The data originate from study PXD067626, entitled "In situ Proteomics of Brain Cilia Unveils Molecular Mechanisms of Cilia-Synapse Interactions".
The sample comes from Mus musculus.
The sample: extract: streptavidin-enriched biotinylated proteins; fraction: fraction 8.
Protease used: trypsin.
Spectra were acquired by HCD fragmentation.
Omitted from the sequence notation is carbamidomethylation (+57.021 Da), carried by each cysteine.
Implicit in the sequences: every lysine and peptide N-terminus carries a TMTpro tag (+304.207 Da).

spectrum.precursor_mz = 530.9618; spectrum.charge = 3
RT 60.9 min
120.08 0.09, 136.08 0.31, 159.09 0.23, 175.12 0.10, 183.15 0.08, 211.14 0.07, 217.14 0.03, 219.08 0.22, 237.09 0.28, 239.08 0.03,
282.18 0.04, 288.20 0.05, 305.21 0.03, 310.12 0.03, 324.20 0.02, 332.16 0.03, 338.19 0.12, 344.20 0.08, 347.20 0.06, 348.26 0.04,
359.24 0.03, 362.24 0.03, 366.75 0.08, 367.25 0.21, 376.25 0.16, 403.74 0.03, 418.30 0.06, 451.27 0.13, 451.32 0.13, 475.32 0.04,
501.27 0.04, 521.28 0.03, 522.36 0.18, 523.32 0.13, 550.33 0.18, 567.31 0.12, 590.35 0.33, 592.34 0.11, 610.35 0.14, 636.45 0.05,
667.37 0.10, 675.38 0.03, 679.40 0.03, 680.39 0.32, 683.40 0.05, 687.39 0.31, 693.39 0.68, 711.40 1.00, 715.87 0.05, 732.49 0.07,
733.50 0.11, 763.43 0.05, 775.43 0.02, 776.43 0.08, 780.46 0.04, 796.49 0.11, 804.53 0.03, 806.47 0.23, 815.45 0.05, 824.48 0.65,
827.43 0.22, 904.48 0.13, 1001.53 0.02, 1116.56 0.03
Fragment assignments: 136.08 -> Y immonium, 159.09 -> W immonium, 175.12 -> y1, 288.20 -> y2, 305.21 -> whole tag, 344.20 -> y5^2, 362.24 -> b1, 451.27 -> y3, 475.32 -> b2, 501.27 -> y7^2, 521.28 -> b6^2, 550.33 -> y4, 590.35 -> b3, 687.39 -> y5, 776.43 -> b4, 815.45 -> y6, 904.48 -> b5, 1001.53 -> y7, 1116.56 -> y8
Proposed sequence: GIDWQHVYLR, probability 99%
Chemical formula: C68[13C]7H112N18[15N]2O18
Theoretical neutral mass: 1589.8639 Da
Precursor mass error: -0.2 ppm
Share of listed intensity explained: 26%
Bond coverage: 9 of 9
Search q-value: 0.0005
Protein: G protein-coupled receptor kinase 3 (Grk3, Q3UYH7)
Protein positions: 455-464
Neutral mass: 1589.864 Da